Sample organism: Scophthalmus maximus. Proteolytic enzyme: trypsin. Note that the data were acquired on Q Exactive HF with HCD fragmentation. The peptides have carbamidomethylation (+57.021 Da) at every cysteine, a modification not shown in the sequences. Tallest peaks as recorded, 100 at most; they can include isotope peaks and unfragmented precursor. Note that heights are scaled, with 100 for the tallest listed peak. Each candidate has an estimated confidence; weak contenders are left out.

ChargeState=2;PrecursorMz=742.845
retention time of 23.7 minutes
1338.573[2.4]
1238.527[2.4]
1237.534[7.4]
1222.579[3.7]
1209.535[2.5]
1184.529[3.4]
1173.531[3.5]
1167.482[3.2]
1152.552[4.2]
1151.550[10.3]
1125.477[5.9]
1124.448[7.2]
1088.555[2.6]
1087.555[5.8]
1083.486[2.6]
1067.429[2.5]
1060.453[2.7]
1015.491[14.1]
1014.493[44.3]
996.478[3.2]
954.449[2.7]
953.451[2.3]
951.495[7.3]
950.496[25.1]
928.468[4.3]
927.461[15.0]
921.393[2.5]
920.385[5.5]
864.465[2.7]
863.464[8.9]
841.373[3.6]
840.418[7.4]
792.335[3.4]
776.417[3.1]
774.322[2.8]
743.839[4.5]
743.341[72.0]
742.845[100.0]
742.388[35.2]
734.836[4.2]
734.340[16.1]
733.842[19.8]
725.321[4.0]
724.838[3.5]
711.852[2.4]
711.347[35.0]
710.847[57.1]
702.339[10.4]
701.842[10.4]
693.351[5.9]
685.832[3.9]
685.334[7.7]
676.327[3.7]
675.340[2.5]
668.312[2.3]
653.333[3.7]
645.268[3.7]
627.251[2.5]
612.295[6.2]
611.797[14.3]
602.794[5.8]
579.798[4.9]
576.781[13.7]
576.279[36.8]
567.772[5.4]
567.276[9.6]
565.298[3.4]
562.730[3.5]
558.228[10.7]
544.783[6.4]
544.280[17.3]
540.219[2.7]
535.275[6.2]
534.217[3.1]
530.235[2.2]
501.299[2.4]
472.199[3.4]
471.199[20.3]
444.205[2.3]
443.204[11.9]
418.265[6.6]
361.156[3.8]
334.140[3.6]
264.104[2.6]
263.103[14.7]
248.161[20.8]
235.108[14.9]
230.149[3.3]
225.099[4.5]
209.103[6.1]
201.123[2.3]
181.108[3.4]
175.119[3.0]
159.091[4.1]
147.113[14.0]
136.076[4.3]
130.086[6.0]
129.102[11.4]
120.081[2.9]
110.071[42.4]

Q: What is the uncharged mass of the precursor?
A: Taking the proton mass 1.00728 off the m/z and then multiplying by 2 gives 1483.675 Da.

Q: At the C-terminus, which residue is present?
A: K = lysine.

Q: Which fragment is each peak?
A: 147.113 = y1 +K, 248.161 = y2 +T, 418.265 = y4 +GL, 565.298 = y5 +M[Oxidation], 693.351 = y6 +Q, 840.418 = y7 +F, 927.461 = y8 +S, 1014.493 = y9 +S, 1151.550 = y10 +H, 576.279 = y10^2, 1222.579 = y11 +A, 611.797 = y11^2, 685.334 = y12^2 +F, 263.103 = b2 +DF, 334.140 = b3 +A, 471.199 = b4 +H, 558.228 = b5 +S, 645.268 = b6 +S, 792.335 = b7 +F, 920.385 = b8 +Q, 1067.429 = b9 +M[Oxidation], 534.217 = b9^2, 1124.448 = b10 +G, 562.730 = b10^2, 1237.534 = b11 +L, 1338.573 = b12 +T, 129.102 = y1-H2O, 130.086 = y1-NH3, 230.149 = y2-H2O, 675.340 = y6-H2O, 676.327 = y6-NH3, 863.464 = y8-CH4SO, 950.496 = y9-CH4SO, 996.478 = y9-H2O, 1087.555 = y10-CH4SO, 544.280 = y10-CH4SO^2, 567.276 = y10-H2O^2, 579.798 = y11-CH4SO^2, 602.794 = y11-H2O^2, 653.333 = y12-CH4SO^2, 540.219 = b5-H2O, 627.251 = b6-H2O, 774.322 = b7-H2O, 1060.453 = b10-CH4SO, 1173.531 = b11-CH4SO, 235.108 = a2, 443.204 = a4, 530.235 = a5, 1209.535 = a11, 710.847 = precursor-CH4SO^2, 733.842 = precursor-H2O^2, 742.845 = precursor^2, 181.108 = internal AH-CO, 209.103 = internal AH, 225.099 = internal HS, 110.071 = H immonium, 120.081 = F immonium, 264.104 = b2+i, 444.205 = a4+i, 472.199 = b4+i, 544.783 = y10-CH4SO^2+i, 567.772 = y10-H2O^2+i, 576.781 = y10^2+i, 612.295 = y11^2+i, 685.832 = y12^2+i, 711.347 = precursor-CH4SO^2+i, 711.852 = precursor-CH4SO^2+2i, 734.340 = precursor-H2O^2+i, 734.836 = precursor-H2O^2+2i, 743.341 = precursor^2+i, 743.839 = precursor^2+2i, 864.465 = y8-CH4SO+i, 921.393 = b8+i, 928.468 = y8+i, 951.495 = y9-CH4SO+i, 1015.491 = y9+i, 1088.555 = y10-CH4SO+i, 1152.552 = y10+i, 1238.527 = b11+i

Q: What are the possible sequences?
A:
1. DFAHSSFQM[Oxidation]GLTK (very high)